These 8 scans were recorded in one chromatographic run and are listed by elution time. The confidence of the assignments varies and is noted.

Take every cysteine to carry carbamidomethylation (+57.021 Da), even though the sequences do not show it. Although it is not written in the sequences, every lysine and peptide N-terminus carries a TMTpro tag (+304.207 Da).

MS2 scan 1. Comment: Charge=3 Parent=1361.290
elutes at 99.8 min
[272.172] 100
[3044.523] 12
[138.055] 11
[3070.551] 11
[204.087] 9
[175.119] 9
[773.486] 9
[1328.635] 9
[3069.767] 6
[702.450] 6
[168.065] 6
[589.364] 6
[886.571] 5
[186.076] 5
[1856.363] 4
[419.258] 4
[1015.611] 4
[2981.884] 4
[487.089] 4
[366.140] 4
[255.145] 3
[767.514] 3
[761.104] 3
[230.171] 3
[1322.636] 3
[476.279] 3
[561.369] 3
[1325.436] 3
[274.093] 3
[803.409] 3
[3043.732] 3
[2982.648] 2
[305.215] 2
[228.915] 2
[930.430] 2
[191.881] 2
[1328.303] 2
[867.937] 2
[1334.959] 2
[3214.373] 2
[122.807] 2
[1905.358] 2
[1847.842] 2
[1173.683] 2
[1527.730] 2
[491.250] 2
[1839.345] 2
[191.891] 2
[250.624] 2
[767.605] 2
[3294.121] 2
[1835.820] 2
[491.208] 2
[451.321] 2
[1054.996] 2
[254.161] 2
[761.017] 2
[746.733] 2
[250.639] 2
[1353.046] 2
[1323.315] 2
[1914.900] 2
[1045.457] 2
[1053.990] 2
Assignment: NGILAIEGTGSDVDDDMS(+79.97)GDEKQDNESNVDPR selected as M+1
Conf.: 85%
Alternative assignments: NGILAIEGTGS(+79.97)DVDDDMSGDEKQDNESNVDPR selected as M+1 (10%)
The doubt is over which residue is modified.
Molecular formula: C150[13C]14H265N42[15N]4O70PS; Calculated monoisotopic mass: 4079.8400 Da; Residues the ladder does not order: G8-T9, G10-D20, K22-Q23, N25-V29
Peak labels under the best match: 175.12 (y1) | 272.17 (y2) | 930.43 (y8) | 1045.46 (y9) | 803.41 (y11 2+) | 867.94 (y12 2+) | 419.26 (b1) | 476.28 (b2) | 589.36 (b3) | 702.45 (b4) | 773.49 (b5) | 886.57 (b6) | 1015.61 (b7) | 1173.68 (b9) | 1847.84 (b29 2+) | 1905.36 (b30 2+) | 254.16 (y2-H2O) | 255.15 (y2-NH3) | 1053.99 (y16-H3PO4 2+) | 1856.36 (b30-H3PO4 2+) | 561.37 (a3) | 1328.30 (precursor-H3PO4 3+) | 305.22 (whole tag) | 1328.64 (precursor-H3PO4 3+ isotope)

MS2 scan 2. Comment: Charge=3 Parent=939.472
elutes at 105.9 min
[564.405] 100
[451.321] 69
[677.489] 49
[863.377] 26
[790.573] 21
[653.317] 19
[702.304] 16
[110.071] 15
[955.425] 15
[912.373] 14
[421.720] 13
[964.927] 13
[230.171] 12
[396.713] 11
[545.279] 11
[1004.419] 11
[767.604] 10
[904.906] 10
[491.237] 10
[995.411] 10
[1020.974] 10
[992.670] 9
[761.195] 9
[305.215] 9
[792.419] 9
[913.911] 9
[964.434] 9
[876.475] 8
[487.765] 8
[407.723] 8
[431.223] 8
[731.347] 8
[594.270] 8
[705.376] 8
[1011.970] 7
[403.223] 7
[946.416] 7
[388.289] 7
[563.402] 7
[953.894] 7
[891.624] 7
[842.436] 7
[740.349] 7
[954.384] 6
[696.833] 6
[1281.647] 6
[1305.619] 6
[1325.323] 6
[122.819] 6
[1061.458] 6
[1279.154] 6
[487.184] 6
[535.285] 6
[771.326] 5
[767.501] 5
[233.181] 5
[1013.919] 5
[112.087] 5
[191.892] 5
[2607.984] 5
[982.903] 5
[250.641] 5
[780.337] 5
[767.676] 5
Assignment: ERSDS(+79.97)LDTDSSMDTTLILK selected as M+1
Conf.: 99%
Alternative assignments: none found
Molecular formula: C102[13C]14H198N25[15N]4O46PS; Calculated monoisotopic mass: 2814.3855 Da; Residues the ladder does not order: E1-D4, S5-D7, T8-D9, S10-D13
Peak labels: 451.32 (y1) | 564.41 (y2) | 677.49 (y3) | 790.57 (y4) | 891.62 (y5) | 992.67 (y6) | 792.42 (b4) | 396.71 (b4 2+) | 594.27 (b7 2+) | 702.30 (b9 2+) | 912.37 (b13 2+) | 431.22 (b5-H3PO4 2+) | 487.77 (b6-H3PO4 2+) | 545.28 (b7-H3PO4 2+) | 1305.62 (b9-H3PO4) | 653.32 (b9-H3PO4 2+) | 696.83 (b10-H3PO4 2+) | 740.35 (b11-H3PO4 2+) | 780.34 (b11-H2O 2+) | 863.38 (b13-H3PO4 2+) | 913.91 (b14-H3PO4 2+) | 953.89 (b14-H2O 2+) | 954.38 (b14-NH3 2+) | 964.43 (b15-H3PO4 2+) | 1004.42 (b15-H2O 2+) | 1020.97 (b16-H3PO4 2+) | 112.09 (imm R-NH3) | 305.22 (whole tag) | 964.93 (b15-H3PO4 2+ isotope)

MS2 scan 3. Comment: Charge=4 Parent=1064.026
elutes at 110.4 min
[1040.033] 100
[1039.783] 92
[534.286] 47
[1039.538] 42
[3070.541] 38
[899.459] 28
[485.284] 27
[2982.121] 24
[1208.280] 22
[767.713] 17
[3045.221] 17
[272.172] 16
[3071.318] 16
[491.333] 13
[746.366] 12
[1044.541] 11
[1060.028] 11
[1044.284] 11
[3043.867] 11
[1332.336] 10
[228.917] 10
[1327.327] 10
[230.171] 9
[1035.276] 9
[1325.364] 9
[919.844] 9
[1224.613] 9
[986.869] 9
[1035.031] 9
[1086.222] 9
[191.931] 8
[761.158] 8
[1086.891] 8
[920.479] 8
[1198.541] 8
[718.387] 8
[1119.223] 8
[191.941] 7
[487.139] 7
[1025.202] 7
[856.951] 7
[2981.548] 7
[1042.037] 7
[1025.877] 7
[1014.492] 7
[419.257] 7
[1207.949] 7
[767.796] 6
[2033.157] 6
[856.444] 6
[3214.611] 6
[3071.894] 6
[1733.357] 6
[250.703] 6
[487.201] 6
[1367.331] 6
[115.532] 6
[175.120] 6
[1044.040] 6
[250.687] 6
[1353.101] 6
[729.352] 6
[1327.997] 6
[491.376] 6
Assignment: NDPDAGKEFEQIEQLKS(+79.97)DDSNGIEN(+0.98)NVPR selected as M+1
Conf.: 90%
Alternative assignments: none found
Molecular formula: C159[13C]21H287N42[15N]6O67P; Calculated monoisotopic mass: 4251.0790 Da; Residues the ladder does not order: P3-D4, A5-E8, F9-E10, I12-N21, G22-I23, E24-N25, N26-V27
Peak labels: 175.12 (y1) | 272.17 (y2) | 485.28 (y4) | 729.35 (y6) | 899.46 (y8) | 419.26 (b1) | 534.29 (b2) | 746.37 (b4) | 718.39 (b8 2+) | 856.44 (b10 2+) | 920.48 (b11 2+) | 1198.54 (y11-NH3) | 856.95 (b10 2+ isotope)

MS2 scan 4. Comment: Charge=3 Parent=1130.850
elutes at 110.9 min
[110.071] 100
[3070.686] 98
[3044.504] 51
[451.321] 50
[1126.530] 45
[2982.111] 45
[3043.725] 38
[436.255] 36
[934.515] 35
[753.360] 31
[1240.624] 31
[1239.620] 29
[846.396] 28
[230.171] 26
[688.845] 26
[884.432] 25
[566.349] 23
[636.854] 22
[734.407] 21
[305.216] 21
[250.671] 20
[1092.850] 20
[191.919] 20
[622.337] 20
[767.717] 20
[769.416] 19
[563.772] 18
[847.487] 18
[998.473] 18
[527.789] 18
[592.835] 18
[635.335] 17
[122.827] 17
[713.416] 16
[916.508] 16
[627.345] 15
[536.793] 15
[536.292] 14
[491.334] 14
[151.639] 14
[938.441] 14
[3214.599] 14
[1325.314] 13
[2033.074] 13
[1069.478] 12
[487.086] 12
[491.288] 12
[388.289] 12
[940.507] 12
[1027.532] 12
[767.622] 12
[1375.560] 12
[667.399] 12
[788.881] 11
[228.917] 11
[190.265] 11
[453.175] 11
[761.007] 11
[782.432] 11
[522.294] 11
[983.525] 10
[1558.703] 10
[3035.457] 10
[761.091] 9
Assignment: MWFDNQIHEADTTEDQSGTS(+79.97)FDK
Conf.: 90%
Alternative assignments: MWFDNQIHEADTTEDQSGT(+79.97)SFDK (5%)
The doubt is over which residue is modified.
Molecular formula: C131[13C]14H215N32[15N]4O53PS; Calculated monoisotopic mass: 3389.5045 Da; Residues the ladder does not order: F3-D4, T12-D15, Q16-S20
Peak labels under the best match: 451.32 (y1) | 566.35 (y2) | 713.42 (y3) | 436.26 (b1) | 622.34 (b2) | 884.43 (b4) | 998.47 (b5) | 1126.53 (b6) | 1239.62 (b7) | 688.85 (b8 2+) | 753.36 (b9 2+) | 788.88 (b10 2+) | 846.40 (b11 2+) | 1069.48 (b15 2+) | 782.43 (y4-H3PO4) | 940.51 (y6-H3PO4) | 1027.53 (y7-H3PO4) | 938.44 (b13-H2O 2+) | 453.18 (internal-HEAD) | 110.07 (imm H) | 305.22 (whole tag) | 1240.62 (b7 isotope)

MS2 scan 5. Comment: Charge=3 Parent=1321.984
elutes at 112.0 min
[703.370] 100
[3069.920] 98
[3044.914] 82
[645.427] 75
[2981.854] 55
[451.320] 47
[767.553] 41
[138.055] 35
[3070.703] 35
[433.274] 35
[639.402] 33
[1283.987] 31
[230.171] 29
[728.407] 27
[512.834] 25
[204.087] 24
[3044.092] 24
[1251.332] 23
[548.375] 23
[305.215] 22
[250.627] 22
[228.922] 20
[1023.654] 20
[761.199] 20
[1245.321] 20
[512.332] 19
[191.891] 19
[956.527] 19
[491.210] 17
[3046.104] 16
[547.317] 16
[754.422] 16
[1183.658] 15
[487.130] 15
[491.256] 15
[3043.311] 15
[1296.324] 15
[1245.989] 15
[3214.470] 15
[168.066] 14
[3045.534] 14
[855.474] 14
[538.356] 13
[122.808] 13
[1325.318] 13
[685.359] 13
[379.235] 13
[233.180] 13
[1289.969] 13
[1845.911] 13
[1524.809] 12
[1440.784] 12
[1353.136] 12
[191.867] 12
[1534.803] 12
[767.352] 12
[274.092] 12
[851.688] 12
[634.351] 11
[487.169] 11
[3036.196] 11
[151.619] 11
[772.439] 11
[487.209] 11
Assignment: QNSS(+79.97)PPS(+79.97)SLNKNNSAIDSGINLTTDTSK selected as M+1
Conf.: 20%
Alternative assignments: QNSS(+79.97)PPSS(+79.97)LNKNNSAIDSGINLTTDTSK selected as M+1 (20%); QNSS(+79.97)PPS(+79.97)SLNKNN(+0.98)SAIDSGINLTTDTSK (15%); QNSS(+79.97)PPS(+79.97)SLNKN(+0.98)NSAIDSGINLTTDTSK (10%); other (35%)
Peak labels under the best match: 451.32 (y1) | 538.36 (y2) | 639.40 (y3) | 754.42 (y4) | 855.47 (y5) | 956.53 (y6) | 1183.66 (y8) | 1440.78 (y11) | 433.27 (b1) | 547.32 (b2) | 634.35 (b3) | 703.37 (b4-H3PO4) | 305.22 (whole tag)

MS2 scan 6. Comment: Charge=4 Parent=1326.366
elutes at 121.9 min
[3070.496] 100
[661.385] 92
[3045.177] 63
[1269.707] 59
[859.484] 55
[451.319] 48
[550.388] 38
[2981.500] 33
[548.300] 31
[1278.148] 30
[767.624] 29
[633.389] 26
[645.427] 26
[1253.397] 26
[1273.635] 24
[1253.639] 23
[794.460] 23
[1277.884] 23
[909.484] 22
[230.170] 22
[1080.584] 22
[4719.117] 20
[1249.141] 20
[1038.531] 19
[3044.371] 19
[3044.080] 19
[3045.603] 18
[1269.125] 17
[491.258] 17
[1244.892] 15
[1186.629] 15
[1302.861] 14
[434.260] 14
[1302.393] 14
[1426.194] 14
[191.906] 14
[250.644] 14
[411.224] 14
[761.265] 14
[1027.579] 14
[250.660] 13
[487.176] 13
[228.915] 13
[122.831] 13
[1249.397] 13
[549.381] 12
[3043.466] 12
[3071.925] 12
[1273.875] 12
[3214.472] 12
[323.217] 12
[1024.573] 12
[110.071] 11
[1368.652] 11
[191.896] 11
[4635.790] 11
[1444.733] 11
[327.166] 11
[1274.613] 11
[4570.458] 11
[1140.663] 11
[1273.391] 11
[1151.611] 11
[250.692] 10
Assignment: ENIPTPALEPQTTVIHNPDGNKES(+79.97)TES(+79.97)S(+79.97)NTTIEDEDVK
Conf.: 10%
Alternative assignments: ENIPTPALEPQTTVIHNPDGNKES(+79.97)T(+79.97)ES(+79.97)SNTTIEDEDVK (5%); ENIPTPALEPQTTVIHNPDGNKES(+79.97)T(+79.97)ESS(+79.97)NTTIEDEDVK (5%); ENIPTPALEPQTTVIHNPDGNKEST(+79.97)ES(+79.97)S(+79.97)NTTIEDEDVK (5%); other (75%)
The doubt is over which residue is modified.
Peak labels under the best match: 451.32 (y1) | 550.39 (y2) | 794.46 (y4) | 909.48 (y5) | 1038.53 (y6) | 1151.61 (y7) | 434.26 (b1) | 548.30 (b2) | 661.39 (b3) | 859.48 (b5) | 1027.58 (b7) | 1140.66 (b8) | 1269.71 (b9) | 1080.58 (b17 2+) | 1186.63 (b19 2+) | 633.39 (a3) | 327.17 (internal-PQT) | 411.22 (internal-PALE) | 110.07 (imm H)

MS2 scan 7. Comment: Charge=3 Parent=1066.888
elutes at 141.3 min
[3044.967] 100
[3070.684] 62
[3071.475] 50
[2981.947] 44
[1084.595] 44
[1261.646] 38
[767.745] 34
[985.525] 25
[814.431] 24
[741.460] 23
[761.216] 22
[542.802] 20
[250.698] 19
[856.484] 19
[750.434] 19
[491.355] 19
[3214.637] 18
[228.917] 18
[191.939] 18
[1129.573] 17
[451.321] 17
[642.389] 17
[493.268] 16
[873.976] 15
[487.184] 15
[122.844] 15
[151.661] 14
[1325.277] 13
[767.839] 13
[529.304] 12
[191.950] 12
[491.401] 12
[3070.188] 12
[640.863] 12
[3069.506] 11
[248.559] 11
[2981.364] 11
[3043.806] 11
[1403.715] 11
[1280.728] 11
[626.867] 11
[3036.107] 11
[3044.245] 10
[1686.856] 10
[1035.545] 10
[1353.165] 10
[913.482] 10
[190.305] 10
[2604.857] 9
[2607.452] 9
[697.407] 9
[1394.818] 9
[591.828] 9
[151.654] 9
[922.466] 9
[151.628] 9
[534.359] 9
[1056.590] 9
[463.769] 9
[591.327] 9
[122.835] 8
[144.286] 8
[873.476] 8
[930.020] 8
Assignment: SHLVN(+0.98)EVPVLAS(+79.97)PDLLSEVSEM(+15.99)K
Conf.: 70%
Alternative assignments: other (30%)
Peak labels: 451.32 (y1) | 814.43 (y4) | 1129.57 (y7) | 529.30 (b2) | 642.39 (b3) | 741.46 (b4) | 856.48 (b5) | 985.53 (b6) | 493.27 (b6 2+) | 1084.60 (b7) | 542.80 (b7 2+) | 591.33 (b8 2+) | 1280.73 (b9) | 640.86 (b9 2+) | 697.41 (b10 2+) | 922.47 (b14 2+) | 1035.55 (b16 2+) | 534.36 (y2-CH4SO) | 750.43 (y4-CH4SO) | 873.48 (b14-H3PO4 2+) | 930.02 (b15-H3PO4 2+) | 591.83 (b8 2+ isotope) | 873.98 (b14-H3PO4 2+ isotope)

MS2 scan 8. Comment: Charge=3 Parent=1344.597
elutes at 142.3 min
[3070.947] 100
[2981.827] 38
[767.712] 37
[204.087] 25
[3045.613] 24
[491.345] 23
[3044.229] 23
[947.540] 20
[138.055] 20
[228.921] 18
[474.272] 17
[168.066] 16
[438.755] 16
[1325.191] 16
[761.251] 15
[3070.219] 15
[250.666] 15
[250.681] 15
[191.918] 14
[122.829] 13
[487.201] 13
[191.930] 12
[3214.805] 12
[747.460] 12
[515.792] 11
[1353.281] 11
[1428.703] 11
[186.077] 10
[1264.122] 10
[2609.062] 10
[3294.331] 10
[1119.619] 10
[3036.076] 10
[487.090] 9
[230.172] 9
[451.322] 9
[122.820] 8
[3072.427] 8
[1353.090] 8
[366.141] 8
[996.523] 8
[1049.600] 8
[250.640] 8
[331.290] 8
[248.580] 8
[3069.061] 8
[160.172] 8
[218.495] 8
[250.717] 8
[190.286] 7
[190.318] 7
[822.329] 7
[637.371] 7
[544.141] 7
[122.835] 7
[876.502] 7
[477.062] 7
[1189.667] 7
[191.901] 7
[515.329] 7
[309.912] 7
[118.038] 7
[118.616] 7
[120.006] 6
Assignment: LTVEEATASVSEGGGLQGISMKDS(+79.97)DEEDEEDD selected as M+1
Conf.: 15%
Alternative assignments: LTVEEATASVSEGGGLQGIS(+79.97)MKDSDEEDEEDD selected as M+1 (15%); LTVEEATAS(+79.97)VSEGGGLQGISMKDSDEEDEEDD selected as M+1 (10%); LTVEEATASVS(+79.97)EGGGLQGISMKDSDEEDEEDD selected as M+1 (10%); other (50%)
The doubt is over which residue is modified.
Peak labels under the best match: 747.46 (b4) | 876.50 (b5) | 947.54 (b6) | 1119.62 (b8) | 491.35 (a2)

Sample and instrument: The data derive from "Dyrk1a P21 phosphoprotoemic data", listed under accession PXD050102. The biological source of the sample is Mus musculus. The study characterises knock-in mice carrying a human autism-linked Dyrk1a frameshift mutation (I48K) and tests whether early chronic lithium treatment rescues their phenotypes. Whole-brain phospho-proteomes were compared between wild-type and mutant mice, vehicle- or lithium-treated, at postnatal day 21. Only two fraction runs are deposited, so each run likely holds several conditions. Whole brains snap-frozen, trypsin-digested, fractionated by solid-phase extraction; phosphopeptides enriched by site-specific antibody immunoaffinity (protein A beads); LC-MS/MS on Orbitrap Fusion. Experimental condition: material: whole brain; time: postnatal day 21; extract: phosphopeptide immunoaffinity enrichment. Proteins were cut into peptides with trypsin. Spectra from Orbitrap Fusion, fragmentation method HCD.